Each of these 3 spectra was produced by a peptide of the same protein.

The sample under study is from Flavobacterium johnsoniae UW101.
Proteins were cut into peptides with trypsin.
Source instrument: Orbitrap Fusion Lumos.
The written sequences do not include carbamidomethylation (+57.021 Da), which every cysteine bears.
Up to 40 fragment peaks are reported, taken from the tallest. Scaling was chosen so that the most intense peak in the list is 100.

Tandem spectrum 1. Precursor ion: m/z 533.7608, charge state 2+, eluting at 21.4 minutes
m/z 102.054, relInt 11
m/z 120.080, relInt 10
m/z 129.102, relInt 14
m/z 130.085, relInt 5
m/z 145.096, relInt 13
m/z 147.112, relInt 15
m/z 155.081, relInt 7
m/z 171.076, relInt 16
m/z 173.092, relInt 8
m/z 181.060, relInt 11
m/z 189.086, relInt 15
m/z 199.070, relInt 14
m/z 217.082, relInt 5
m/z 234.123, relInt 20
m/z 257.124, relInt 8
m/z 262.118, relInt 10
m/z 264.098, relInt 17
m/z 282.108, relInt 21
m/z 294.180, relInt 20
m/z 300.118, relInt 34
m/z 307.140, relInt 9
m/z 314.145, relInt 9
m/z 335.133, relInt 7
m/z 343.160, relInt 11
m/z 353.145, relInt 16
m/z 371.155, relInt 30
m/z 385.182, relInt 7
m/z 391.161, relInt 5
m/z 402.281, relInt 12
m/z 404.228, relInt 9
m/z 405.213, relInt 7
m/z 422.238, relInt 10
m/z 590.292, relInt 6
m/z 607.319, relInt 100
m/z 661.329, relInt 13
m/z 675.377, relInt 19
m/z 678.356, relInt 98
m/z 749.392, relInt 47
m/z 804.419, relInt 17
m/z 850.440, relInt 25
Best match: ESTAAGQQFK
Confidence in the match: confident
Alternative assignments: none
Fragment matches: 147.112 y1 +K, 294.180 y2 +F, 422.238 y3 +Q, 607.319 y5 +GQ, 678.356 y6 +A, 749.392 y7 +A, 850.440 y8 +T, 217.082 b2 +ES, 129.102 y1-H2O, 130.085 y1-NH3, 404.228 y3-H2O, 405.213 y3-NH3, 590.292 y5-NH3, 661.329 y6-NH3, 199.070 b2-H2O, 300.118 b3-H2O, 371.155 b4-H2O, 102.054 a1, 189.086 a2, 145.096 TA-CO internal, 155.081 TA-H2O internal, 173.092 TA internal, 257.124 QQ internal, 314.145 GQQ internal, 385.182 AGQQ internal, 120.080 Imm-F

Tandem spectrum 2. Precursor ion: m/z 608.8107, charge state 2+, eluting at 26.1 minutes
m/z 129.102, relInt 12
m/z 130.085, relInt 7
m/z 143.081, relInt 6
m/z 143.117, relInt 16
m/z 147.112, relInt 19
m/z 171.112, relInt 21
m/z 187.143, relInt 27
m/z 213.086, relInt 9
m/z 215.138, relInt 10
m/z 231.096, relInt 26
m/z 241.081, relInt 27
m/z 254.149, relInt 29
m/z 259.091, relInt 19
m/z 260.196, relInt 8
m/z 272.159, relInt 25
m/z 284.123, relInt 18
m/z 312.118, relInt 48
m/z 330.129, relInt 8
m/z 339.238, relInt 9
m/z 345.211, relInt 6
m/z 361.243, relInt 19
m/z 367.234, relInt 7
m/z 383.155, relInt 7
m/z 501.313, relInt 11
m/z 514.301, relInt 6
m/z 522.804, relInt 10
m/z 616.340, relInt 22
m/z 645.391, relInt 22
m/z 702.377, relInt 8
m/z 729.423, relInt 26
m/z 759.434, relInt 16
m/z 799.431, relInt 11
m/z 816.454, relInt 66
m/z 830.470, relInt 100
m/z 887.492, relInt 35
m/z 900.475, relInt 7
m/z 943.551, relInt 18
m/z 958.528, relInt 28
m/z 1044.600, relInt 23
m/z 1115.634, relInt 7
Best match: EEAAGNGNITLK
Confidence in the match: confident
Alternative assignments: none
Fragment matches: 147.112 y1 +K, 260.196 y2 +L, 361.243 y3 +T, 645.391 y6 +GNI, 759.434 y7 +N, 816.454 y8 +G, 887.492 y9 +A, 958.528 y10 +A, 259.091 b2 +EE, 330.129 b3 +A, 129.102 y1-H2O, 130.085 y1-NH3, 799.431 y8-NH3, 241.081 b2-H2O, 312.118 b3-H2O, 383.155 b4-H2O, 231.096 a2, 143.081 AA internal, 187.143 IT-CO internal, 215.138 IT internal

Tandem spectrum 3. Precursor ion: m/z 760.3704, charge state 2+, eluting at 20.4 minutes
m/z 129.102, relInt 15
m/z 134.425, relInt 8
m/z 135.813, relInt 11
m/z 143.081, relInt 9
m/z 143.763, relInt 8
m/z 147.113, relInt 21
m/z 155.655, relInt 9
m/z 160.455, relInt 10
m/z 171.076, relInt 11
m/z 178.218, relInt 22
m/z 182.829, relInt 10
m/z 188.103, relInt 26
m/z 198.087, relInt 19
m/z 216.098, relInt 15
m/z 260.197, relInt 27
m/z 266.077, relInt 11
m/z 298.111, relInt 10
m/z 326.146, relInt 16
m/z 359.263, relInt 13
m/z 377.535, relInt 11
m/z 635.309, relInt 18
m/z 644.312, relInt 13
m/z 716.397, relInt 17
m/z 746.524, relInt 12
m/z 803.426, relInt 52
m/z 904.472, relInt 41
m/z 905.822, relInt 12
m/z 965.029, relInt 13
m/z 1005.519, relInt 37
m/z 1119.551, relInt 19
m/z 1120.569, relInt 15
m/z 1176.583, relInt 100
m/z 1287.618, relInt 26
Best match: NTQGNTTSNNEVLK
Confidence in the match: confident
Alternative assignments: none
Fragment matches: 147.113 y1 +K, 260.197 y2 +L, 359.263 y3 +V, 716.397 y6 +NNE, 803.426 y7 +S, 904.472 y8 +T, 1005.519 y9 +T, 1119.551 y10 +N, 1176.583 y11 +G, 216.098 b2 +NT, 129.102 y1-H2O, 1287.618 y12-NH3, 644.312 y12-NH3++, 198.087 b2-H2O, 326.146 b3-H2O, 188.103 a2

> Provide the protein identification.
Hypothetical lipoprotein (Fjoh_5006, A5F9W8).

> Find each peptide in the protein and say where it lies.
EEAAGNGNITLK (27-38), NTQGNTTSNNEVLK (51-64), ESTAAGQQFK (98-107).

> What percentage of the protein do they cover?
Coverage = 36/266 residues = 14%.